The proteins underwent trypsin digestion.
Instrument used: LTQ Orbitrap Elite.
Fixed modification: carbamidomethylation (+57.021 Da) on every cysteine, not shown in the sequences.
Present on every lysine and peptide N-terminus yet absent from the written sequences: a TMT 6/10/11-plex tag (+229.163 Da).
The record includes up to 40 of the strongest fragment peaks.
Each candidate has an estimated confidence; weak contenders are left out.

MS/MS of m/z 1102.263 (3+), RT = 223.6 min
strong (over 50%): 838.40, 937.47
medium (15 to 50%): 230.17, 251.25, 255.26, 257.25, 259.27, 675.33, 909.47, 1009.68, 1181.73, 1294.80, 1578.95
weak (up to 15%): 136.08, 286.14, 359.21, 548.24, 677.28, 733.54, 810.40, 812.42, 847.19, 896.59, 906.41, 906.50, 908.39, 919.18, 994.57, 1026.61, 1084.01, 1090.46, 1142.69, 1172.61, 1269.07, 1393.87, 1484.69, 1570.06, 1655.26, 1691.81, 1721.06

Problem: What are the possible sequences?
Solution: {"EVGCYVPTSFDELGQVIGDLYKK": "very high, 99%"}

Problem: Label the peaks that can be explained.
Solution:
733.54  y_2
896.59  y_3
1009.68  y_4
1181.73  y_6
1294.80  y_7
1393.87  y_8
1578.95  y_10
359.21  b_1
675.33  b_4
838.40  b_5
937.47  b_6
1484.69  b_11
810.40  a_5
909.47  a_6
286.14  int(PTS)
677.28  int(PTSFDE)
136.08  imm Y
230.17  cleaved tag

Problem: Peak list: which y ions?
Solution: y2, y3, y4, y6, y7, y8 and y10.